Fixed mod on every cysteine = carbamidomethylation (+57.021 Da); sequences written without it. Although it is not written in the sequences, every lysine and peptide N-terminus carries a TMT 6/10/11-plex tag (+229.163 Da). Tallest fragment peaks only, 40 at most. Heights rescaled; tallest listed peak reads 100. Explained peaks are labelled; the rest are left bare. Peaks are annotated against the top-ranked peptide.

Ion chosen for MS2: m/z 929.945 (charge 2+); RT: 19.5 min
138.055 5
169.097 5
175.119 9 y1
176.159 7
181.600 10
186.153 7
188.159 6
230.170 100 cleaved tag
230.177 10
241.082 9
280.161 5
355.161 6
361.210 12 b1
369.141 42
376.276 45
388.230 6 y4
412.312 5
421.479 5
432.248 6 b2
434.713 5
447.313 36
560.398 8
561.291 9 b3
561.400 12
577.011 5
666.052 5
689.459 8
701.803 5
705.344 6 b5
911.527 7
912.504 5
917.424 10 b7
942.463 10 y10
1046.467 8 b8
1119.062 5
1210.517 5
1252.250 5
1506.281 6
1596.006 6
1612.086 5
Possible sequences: {"MAESGPDEAPAGEAAAR": "99%"}
Calculated monoisotopic mass: 1857.8730 Da
Explained intensity: 38%
Bond coverage: 8 of 16
Protein: Oxidation resistance protein 1 (Oxr1, Q4V8B0)
Taxon: Rattus norvegicus

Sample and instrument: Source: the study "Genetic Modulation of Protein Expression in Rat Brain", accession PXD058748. The sample was sourced from Rattus norvegicus. Conditions of this sample: material: whole brain. Protein digestion was performed with trypsin. Mass spectrometer: Orbitrap Fusion. Fragmentation method: HCD.